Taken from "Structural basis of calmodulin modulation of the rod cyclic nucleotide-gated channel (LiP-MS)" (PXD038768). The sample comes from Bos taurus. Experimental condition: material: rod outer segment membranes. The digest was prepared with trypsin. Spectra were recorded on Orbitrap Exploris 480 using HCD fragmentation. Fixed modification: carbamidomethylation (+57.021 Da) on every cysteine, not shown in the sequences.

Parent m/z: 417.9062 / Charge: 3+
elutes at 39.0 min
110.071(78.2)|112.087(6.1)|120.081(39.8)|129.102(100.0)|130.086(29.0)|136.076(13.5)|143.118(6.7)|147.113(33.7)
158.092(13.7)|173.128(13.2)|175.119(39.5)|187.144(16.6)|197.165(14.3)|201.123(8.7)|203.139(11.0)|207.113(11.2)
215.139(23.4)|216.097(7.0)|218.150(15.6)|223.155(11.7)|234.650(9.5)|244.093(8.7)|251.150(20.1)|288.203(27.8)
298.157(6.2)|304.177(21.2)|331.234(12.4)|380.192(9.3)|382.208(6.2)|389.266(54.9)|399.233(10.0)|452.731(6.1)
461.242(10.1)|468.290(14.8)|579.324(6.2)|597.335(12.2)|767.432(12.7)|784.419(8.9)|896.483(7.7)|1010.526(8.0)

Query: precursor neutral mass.
1250.697 Da, obtained as 3 × (m/z − 1.00728).

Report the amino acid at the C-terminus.
K = lysine.

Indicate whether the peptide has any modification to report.
No modifications to list.

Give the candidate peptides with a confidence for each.
  KINEGLEHLAK (0.99)

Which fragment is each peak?
110.071 is imm(H), 129.102 is y1-H2O, 130.086 is y1-NH3, 147.113 is y1, 201.123 is y2-NH3, 218.150 is y2, 234.650 is y4²⁺, 331.234 is y3, 380.192 is int LEH, 452.731 is b8-NH3²⁺, 461.242 is b8²⁺, 468.290 is y4, 579.324 is y5-H2O, 597.335 is y5, 784.419 is b7, 896.483 is y8, 1010.526 is y9

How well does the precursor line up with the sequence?
Theoretical m/z = 417.9067, thus error = -1.2 ppm.